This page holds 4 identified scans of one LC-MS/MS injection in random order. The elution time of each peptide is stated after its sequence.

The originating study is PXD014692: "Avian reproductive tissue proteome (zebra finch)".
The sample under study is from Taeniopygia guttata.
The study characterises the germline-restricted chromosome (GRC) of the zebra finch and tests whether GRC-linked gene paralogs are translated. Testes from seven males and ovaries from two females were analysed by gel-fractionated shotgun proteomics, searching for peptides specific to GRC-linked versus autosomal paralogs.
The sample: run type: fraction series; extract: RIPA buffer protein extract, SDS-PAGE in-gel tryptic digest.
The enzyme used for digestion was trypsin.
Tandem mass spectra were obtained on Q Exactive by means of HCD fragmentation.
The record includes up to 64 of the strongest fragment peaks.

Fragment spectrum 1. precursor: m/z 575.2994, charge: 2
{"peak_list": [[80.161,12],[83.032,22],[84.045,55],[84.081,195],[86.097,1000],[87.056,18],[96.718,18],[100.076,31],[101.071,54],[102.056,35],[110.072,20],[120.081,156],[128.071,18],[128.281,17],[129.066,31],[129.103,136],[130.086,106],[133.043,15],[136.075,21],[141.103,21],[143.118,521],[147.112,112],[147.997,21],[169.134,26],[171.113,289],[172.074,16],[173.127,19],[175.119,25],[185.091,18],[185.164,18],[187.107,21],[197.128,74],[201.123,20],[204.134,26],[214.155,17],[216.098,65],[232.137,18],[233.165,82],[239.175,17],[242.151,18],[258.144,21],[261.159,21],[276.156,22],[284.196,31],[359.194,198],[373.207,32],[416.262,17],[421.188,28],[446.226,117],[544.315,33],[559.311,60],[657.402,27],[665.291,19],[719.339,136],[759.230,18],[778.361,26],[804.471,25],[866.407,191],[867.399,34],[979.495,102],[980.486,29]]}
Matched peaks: 147.112 -> y1 +K | 359.194 -> y3 +PD | 446.226 -> y4 +S | 559.311 -> y5 +L | 719.339 -> y6 +C[Carbamidomethyl] | 866.407 -> y7 +F | 979.495 -> y8 +I | 171.113 -> b2 +AV | 284.196 -> b3 +I | 129.103 -> y1-H2O | 130.086 -> y1-NH3 | 143.118 -> a2 | 173.127 -> internal LS-CO | 185.091 -> internal SP | 201.123 -> internal LS | 233.165 -> internal IF-CO | 261.159 -> internal IF | 421.188 -> internal IFC[Carbamidomethyl] | 84.081 -> imm. K-NH3 | 86.097 -> imm. L/I | 120.081 -> imm. F | 133.043 -> imm. C(cam)
Leading candidate: AVIFC[Carbamidomethyl]LSPDK
Chance of being right: 99%
Other candidates: none close
Elution time: 97.8 minutes

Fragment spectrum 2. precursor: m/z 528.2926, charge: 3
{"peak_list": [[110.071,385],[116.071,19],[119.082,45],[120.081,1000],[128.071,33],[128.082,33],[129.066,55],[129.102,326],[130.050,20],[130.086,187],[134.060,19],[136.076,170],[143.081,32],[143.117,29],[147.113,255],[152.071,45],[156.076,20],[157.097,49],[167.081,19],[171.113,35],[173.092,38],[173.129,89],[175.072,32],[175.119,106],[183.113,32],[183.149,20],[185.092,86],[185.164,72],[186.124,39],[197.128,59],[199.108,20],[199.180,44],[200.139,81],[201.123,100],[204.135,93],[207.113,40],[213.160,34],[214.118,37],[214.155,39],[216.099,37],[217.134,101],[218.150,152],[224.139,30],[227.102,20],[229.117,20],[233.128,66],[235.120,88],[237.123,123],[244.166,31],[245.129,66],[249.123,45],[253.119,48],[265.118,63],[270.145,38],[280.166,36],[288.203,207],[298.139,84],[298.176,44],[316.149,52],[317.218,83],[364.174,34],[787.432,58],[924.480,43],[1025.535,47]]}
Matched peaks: 147.113 -> y1 +K | 218.150 -> y2 +A | 317.218 -> y3 +V | 787.432 -> y7 | 1025.535 -> y9 +TH | 245.129 -> b2 +FP | 129.102 -> y1-H2O | 130.086 -> y1-NH3 | 200.139 -> y2-H2O | 201.123 -> y2-NH3 | 217.134 -> a2 | 143.117 -> internal VA-CO | 157.097 -> internal PS-CO | 167.081 -> internal PS-H2O | 171.113 -> internal VA | 185.092 -> internal PS | 185.164 -> internal LV-CO | 213.160 -> internal LV | 280.166 -> internal PSL-H2O | 298.176 -> internal PSL | 110.071 -> imm. H | 120.081 -> imm. F
Leading candidate: FPSLLTHNENLVAK
Chance of being right: 99%
Other candidates: none close
Elution time: 112.7 minutes

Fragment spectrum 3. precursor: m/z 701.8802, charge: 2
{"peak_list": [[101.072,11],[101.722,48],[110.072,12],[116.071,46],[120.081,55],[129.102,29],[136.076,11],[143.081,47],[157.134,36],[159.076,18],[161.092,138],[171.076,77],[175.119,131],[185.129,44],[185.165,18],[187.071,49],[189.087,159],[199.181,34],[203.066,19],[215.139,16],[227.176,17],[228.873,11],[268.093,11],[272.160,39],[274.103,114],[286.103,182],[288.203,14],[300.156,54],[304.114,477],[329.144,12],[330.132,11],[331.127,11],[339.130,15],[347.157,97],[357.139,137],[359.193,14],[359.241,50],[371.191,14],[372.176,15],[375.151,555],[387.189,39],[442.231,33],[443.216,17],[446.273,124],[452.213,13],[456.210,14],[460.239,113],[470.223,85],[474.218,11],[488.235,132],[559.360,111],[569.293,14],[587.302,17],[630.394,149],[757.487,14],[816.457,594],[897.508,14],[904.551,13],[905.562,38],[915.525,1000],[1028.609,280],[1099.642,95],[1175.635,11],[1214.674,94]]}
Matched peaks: 175.119 -> y1 +R | 288.203 -> y2 +L | 359.241 -> y3 +A | 446.273 -> y4 +S | 559.360 -> y5 +L | 630.394 -> y6 +A | 816.457 -> y8 +DA | 915.525 -> y9 +V | 1028.609 -> y10 +I | 1099.642 -> y11 +A | 1214.674 -> y12 +D | 189.087 -> b2 +TS | 304.114 -> b3 +D | 375.151 -> b4 +A | 488.235 -> b5 +I | 587.302 -> b6 +V | 897.508 -> y9-H2O | 171.076 -> b2-H2O | 286.103 -> b3-H2O | 357.139 -> b4-H2O | 470.223 -> b5-H2O | 569.293 -> b6-H2O | 161.092 -> a2 | 347.157 -> a4 | 460.239 -> a5 | 143.081 -> internal AA | 157.134 -> internal AI-CO | 159.076 -> internal SA | 185.129 -> internal AI | 187.071 -> internal DA | 203.066 -> internal SD | 272.160 -> internal ALS | 274.103 -> internal SDA | 300.156 -> internal DAI | 371.191 -> internal DAAL | 387.189 -> internal SDAI
Leading candidate: TSDAIVDAALSALR
Chance of being right: 99%
Other candidates: none close
Elution time: 179.3 minutes

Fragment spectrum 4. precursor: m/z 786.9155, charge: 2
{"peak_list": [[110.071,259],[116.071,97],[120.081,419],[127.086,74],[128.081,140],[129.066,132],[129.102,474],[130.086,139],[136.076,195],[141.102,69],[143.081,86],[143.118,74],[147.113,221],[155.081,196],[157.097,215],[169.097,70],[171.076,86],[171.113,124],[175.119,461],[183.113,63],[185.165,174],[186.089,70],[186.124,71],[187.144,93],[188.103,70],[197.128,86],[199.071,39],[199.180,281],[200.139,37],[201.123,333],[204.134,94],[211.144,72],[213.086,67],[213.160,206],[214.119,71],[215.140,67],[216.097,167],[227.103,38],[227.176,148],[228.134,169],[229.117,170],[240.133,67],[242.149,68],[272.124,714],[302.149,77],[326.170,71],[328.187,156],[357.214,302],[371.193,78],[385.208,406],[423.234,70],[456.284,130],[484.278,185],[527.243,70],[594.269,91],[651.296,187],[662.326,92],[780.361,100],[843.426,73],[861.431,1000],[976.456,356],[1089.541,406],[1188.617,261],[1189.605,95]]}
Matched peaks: 147.113 -> y1 +K | 594.269 -> y6 | 651.296 -> y7 +G | 861.431 -> y9 +PL | 976.456 -> y10 +D | 1089.541 -> y11 +L | 1188.617 -> y12 +V | 157.097 -> b2 +GV | 272.124 -> b3 +D | 385.208 -> b4 +I | 484.278 -> b5 +V | 130.086 -> y1-NH3 | 843.426 -> y9-H2O | 129.102 -> a2 | 357.214 -> a4 | 456.284 -> a5 | 143.118 -> internal LG-CO | 171.113 -> internal LG | 185.165 -> internal IV-CO | 201.123 -> internal DI-CO | 211.144 -> internal PL | 213.086 -> internal DP | 213.160 -> internal IV | 228.134 -> internal LGG | 229.117 -> internal DI | 326.170 -> internal LDP | 328.187 -> internal VDI | 527.243 -> internal PLGGSD
Leading candidate: GVDIVLDPLGGSDTSK
Chance of being right: 90%
Other candidates: none close
Elution time: 142.3 minutes